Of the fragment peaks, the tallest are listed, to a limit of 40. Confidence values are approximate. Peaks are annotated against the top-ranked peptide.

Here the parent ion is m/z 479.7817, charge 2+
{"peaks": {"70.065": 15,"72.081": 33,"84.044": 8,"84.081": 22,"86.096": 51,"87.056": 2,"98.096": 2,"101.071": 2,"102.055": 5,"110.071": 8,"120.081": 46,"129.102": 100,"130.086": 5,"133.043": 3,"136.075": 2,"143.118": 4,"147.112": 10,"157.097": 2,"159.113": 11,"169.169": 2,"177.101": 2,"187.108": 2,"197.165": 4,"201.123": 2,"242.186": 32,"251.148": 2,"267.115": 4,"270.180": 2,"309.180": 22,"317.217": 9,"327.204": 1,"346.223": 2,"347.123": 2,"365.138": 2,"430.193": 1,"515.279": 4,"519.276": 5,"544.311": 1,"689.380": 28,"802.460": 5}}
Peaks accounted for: y(1)+ +K (147.112), y(3)+ +GI (317.217), y(5)+ +SD (519.276), y(7)+ +GL (689.380), y(8)+ +L (802.460), b(1)+ +[Carbamidomethyl]-V (157.097), b(2)+ +L (270.180), b(3)+ +G (327.204), y(1)-NH3+ (130.086), a(1)+ (129.102), a(2)+ (242.186), int LS (201.123), V immonium (72.081), K-NH3 immonium (84.081), L/I immonium (86.096)
Candidate: [Carbamidomethyl]-VLGLSDGIK
Probability: 90%
Molecular formula: C42H75N11O14
Theoretical neutral mass: 957.5495 Da
Share of listed intensity explained: 66%
Bonds covered: 6 of 8
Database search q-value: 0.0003

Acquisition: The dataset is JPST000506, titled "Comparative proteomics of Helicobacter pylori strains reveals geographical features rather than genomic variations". The digest was prepared with trypsin.